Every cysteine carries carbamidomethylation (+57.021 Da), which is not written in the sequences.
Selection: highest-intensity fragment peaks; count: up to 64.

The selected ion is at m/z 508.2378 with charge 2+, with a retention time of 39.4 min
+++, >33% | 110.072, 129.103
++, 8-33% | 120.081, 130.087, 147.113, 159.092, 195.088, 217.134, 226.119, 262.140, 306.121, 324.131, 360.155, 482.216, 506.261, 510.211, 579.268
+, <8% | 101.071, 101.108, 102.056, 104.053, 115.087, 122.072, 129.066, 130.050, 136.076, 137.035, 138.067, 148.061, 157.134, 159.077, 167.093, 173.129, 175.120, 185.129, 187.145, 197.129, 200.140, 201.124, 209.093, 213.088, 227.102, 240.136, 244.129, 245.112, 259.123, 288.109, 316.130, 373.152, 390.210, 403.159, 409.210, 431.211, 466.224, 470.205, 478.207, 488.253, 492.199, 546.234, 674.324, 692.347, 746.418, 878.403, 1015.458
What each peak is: 110.072 (immonium H); 129.103 (y1-H2O+); 510.211 (b4+); 324.131 (b3+); 130.087 (y1-NH3+); 195.088 (b2+); 262.140 (y2+); 147.113 (y1+); 482.216 (a4+); 506.261 (y4+); 306.121 (b3-H2O+); 159.092 (immonium W); 360.155 (internal-PFD); 120.081 (immonium F); 409.210 (y3+); 167.093 (a2+); 244.129 (y2-H2O+); 492.199 (b4-H2O+); 692.347 (y5+); 102.056 (immonium E); 878.403 (y7+); 373.152 (internal-GEW); 546.234 (internal-WPFD); 101.108 (immonium K); 316.130 (internal-EW); 470.205 (internal-GEWP); 488.253 (y4-H2O+); 431.211 (internal-WPF); 245.112 (y2-NH3+)
Best hit: HGEWPFDK
Match confidence: 99%
Lower-ranked matches: n/a
Mods: none
Theoretical neutral mass: 1014.4559 Da
Mass error: +5.0 ppm
Share of listed intensity explained: 78%
Backbone bonds with an ion: 7 of 7
Observed mass: 1014.461 Da
Order taken from the database: none

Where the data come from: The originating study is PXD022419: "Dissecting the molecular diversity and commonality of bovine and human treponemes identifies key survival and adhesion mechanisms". Experimental condition: material: cell pellet. The protease here was trypsin. The experiment used Q Exactive as its mass spectrometer.